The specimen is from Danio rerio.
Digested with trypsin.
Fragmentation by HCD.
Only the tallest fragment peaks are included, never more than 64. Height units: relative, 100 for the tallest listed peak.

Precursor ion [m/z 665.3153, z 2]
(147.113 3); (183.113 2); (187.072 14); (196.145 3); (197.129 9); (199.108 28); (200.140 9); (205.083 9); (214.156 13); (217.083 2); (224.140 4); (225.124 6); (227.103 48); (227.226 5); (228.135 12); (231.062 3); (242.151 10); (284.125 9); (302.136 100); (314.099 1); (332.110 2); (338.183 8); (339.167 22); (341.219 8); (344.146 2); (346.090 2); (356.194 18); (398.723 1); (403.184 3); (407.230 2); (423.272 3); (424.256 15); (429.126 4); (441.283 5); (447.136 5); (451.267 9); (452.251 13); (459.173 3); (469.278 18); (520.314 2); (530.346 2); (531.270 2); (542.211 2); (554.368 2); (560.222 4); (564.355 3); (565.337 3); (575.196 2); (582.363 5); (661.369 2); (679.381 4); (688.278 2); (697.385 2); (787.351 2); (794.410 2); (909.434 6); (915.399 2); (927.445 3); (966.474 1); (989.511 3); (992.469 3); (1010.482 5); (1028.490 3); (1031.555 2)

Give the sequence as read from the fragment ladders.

The precursor sits at m/z 665.3153 with charge 2+, so the neutral mass is 1328.616 Da.

y series, read from the C-terminus, beginning at water plus a proton (19.018):
y? 205.083: +186.065 = possibly W, or A + D, or E + G (order not shown)
y? 302.136: +97.053 = P
y? 403.184: +101.048 = T
Spacing between the final y ion and MH+: 926.44 = an unread stretch

Reading the b ions from the N-terminus, with a proton (1.007) as the start:
b2 242.151: +241.144 = possibly L/I + Q (order not shown)
b3 356.194: +114.043 = N
b4 469.278: +113.084 = L/I
b5 582.363: +113.085 = L/I
b6 697.385: +115.022 = D
b8 927.445: +230.060 = tentatively D + D
b9 1028.490: +101.045 = T
Step from the last b ion to MH+ less water: 283.12 = possibly P + W (order not shown)

From these steps alone: [241.144 Da]NLLD[230.060 Da]TP[186.065 Da]. Any L could be I.

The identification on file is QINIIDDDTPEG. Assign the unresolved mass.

241.144 Da is QI, whose residues add up to 241.143.
230.060 Da is DD, whose residues add up to 230.054.
186.065 Da is EG, whose residues add up to 186.064.
The whole peptide comes to 1328.610 Da, against 1328.616 measured.

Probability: 99%
Peaks accounted for: 187.072 -> y2-18, 199.108 -> internal TP, 200.140 -> internal IN-28, 205.083 -> y2, 214.156 -> a2, 217.083 -> internal DT, 224.140 -> b2-18, 225.124 -> b2-17, 227.103 -> internal PE, 228.135 -> internal IN, 231.062 -> internal DD, 242.151 -> b2, 284.125 -> y3-18, 302.136 -> y3, 314.099 -> internal DDT-18, 332.110 -> internal DDT, 338.183 -> b3-18, 339.167 -> b3-17, 341.219 -> internal INI, 344.146 -> internal IDD, 346.090 -> internal DDD, 356.194 -> b3, 403.184 -> y4, 441.283 -> a4, 447.136 -> internal DDDT, 451.267 -> b4-18, 452.251 -> b4-17, 459.173 -> internal IDDD, 469.278 -> b4, 554.368 -> a5, 564.355 -> b5-18, 565.337 -> b5-17, 582.363 -> b5, 679.381 -> b6-18, 697.385 -> b6, 794.410 -> b7-18, 909.434 -> b8-18, 927.445 -> b8, 1010.482 -> b9-18, 1028.490 -> b9